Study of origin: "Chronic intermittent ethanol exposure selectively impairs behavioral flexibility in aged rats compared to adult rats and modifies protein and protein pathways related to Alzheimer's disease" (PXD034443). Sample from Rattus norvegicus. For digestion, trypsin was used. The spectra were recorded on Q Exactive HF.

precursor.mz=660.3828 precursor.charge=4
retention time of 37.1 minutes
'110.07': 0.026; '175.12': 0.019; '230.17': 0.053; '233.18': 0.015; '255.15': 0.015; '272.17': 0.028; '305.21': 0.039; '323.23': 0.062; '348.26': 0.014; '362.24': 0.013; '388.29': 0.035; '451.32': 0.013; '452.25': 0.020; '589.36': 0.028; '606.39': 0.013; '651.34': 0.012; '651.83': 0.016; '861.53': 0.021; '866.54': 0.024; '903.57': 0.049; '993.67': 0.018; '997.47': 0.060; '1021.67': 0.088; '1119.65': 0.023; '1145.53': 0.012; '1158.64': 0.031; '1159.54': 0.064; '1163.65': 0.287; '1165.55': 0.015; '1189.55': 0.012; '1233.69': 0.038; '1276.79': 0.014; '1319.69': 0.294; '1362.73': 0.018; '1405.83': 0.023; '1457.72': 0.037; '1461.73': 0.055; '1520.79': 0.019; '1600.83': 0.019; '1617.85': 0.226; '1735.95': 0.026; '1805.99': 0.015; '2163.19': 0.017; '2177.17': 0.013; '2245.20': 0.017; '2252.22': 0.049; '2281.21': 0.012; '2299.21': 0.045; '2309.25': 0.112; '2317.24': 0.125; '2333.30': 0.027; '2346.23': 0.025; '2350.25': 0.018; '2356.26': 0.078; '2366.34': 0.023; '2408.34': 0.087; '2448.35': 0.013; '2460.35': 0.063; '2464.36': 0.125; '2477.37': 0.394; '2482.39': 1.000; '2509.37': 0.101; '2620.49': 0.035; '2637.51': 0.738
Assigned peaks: y1 (175.12), y2-NH3 (255.15), y2 (272.17), intact tag (305.21), b1 (362.24), b3 (589.36), y5 (903.57), a4 (993.67), b4 (1021.67), y7 (1119.65), y8 (1233.69), b7 (1276.79), y9 (1362.73), b8 (1405.83), y11 (1520.79), y12-NH3 (1600.83), y12 (1617.85), b11 (1735.95)
Hits:
  (tmtpro)-GLNK(tmtpro)PGTENSEAQK(tmtpro)PR, confident, 99%
Theoretical neutral mass: 2637.5020 Da; Explained intensity: 14%; Protein's organism: Rattus norvegicus